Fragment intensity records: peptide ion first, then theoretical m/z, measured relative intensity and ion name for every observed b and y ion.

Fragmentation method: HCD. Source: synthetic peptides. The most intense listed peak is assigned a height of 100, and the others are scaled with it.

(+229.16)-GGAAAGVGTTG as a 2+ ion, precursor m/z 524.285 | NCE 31
614.346:100 <b6>
713.414:77 <b7>
770.436:41 <b8>
177.087:31 <y2>
871.484:25 <b9>
557.324:16 <b5>
486.287:15 <b4>
335.156:3 <y4>

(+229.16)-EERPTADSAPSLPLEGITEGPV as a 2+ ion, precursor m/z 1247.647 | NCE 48
215.139:100 <y2>
1028.521:62 <b7>
359.213:37 <b1>
685.841:30 <b11(2+)>
488.255:29 <b2>
272.160:26 <y3>
644.357:23 <b3>
1186.590:14 <b9>
1115.553:9 <b8>
742.383:8 <b12(2+)>
1370.675:8 <b11>
913.494:6 <b6>
401.203:5 <y4>
842.457:3 <b5>
914.483:2 <y9>
1140.581:2 <b20(2+)>

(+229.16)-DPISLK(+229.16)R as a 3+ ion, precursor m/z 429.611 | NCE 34
471.819:100 <y6(2+)>
345.197:60 <b1>
175.119:23 <y1>
442.250:14 <b2>
556.858:11 <b6(2+)>
555.334:6 <b3>
642.366:6 <b4>
732.493:3 <y4>
366.750:2 <y4(2+)>
755.450:2 <b5>
323.234:1 <y3(2+)>
423.292:1 <y5(2+)>

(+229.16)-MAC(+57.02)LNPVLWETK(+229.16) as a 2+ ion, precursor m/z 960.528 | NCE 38
819.405:100 <b5>
592.278:83 <b3>
477.323:71 <y2>
361.211:67 <b1>
432.248:51 <b2>
792.445:51 <y4>
376.276:49 <y1>
705.363:42 <b4>
606.366:41 <y3>
1101.651:41 <y7>
905.529:33 <y5>
1015.527:28 <b7>
1128.611:20 <b8>
916.458:13 <b6>
1215.693:9 <y8>
1004.598:5 <y6>
1314.690:3 <b9>
1328.778:3 <y9>
1443.733:3 <b10>
1559.845:3 <y11>
1488.808:2 <y10>

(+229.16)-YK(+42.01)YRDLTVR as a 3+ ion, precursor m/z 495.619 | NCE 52
175.119:100 <y1>
393.234:39 <b1>
488.319:27 <y4>
563.339:25 <b2>
499.269:21 <b5(2+)>
375.235:15 <y3>
274.187:13 <y2>
603.346:12 <y5>
441.755:7 <b4(2+)>
726.402:6 <b3>
380.227:1 <y6(2+)>

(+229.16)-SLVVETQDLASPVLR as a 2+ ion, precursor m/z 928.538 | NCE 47
317.202:100 <b1>
430.286:79 <b2>
529.355:54 <b3>
175.119:52 <y1>
628.423:20 <b4>
755.477:19 <y7>
484.324:15 <y4>
757.466:14 <b5>
288.203:9 <y2>
1101.599:6 <b8>
571.356:4 <y5>
642.393:4 <y6>
858.513:3 <b6>
870.504:2 <y8>
1099.611:2 <y10>
387.271:1 <y3>
1327.722:1 <y12>

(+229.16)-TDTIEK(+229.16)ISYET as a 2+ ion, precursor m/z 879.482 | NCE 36
446.245:100 <b2>
573.842:73 <b6(2+)>
789.419:67 <b5>
673.900:64 <b8(2+)>
660.377:50 <b4>
547.292:49 <b3>
819.953:49 <b10(2+)>
630.384:40 <b7(2+)>
969.545:27 <y6>
755.432:26 <b9(2+)>
331.218:24 <b1>
1312.720:17 <y9>
1098.588:16 <y7>
1427.747:12 <y10>
1211.672:11 <y8>